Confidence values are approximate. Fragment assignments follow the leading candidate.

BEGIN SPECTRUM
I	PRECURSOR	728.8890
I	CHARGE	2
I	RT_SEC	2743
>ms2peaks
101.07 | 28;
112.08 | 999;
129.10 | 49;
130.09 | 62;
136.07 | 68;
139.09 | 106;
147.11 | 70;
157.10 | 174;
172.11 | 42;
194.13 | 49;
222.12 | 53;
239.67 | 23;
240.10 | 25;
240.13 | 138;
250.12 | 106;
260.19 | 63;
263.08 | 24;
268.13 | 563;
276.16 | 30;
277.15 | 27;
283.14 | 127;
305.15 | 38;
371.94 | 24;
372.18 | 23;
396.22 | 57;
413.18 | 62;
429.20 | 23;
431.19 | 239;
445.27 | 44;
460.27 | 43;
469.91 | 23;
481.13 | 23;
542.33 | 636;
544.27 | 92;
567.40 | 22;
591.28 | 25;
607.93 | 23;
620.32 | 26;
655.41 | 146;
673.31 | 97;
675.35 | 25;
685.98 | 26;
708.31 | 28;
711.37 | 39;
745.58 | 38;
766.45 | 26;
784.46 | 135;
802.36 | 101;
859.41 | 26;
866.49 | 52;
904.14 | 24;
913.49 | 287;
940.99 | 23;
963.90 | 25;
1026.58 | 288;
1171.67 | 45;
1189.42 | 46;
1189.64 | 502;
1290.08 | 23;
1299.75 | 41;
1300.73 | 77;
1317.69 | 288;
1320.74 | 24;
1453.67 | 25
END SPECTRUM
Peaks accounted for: 147.11 y1 +K, 260.19 y2 +L, 445.27 y4 +GQ, 542.33 y5 +P, 655.41 y6 +L, 784.46 y7 +E, 913.49 y8 +E, 1026.58 y9 +L, 1189.64 y10 +Y, 1317.69 y11 +Q, 268.13 b2 +(+42.01)-PQ, 431.19 b3 +Y, 544.27 b4 +L, 673.31 b5 +E, 802.36 b6 +E, 129.10 y1-H2O, 130.09 y1-NH3, 250.12 b2-H2O, 413.18 b3-H2O, 112.08 a1, 240.13 a2, 277.15 internal YL, 283.14 internal PGQ, 396.22 internal LPGQ, 101.07 imm Q, 136.07 imm Y
Assignment: (+42.01)-PQYLEELPGQLK
Probability correct: 0.99
Modified residues: acetylation on the N-terminus
Formula: C67H105N15O21
Calculated mass: 1455.7609 Da
Error: +1.7 ppm
Explained intensity: 79%
Organism: Homo sapiens
Observed mass: 1455.763 Da
Residues the ladder does not order: G9-Q10

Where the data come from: The sample derives from Homo sapiens. Proteolysis: trypsin. Fragmentation by HCD.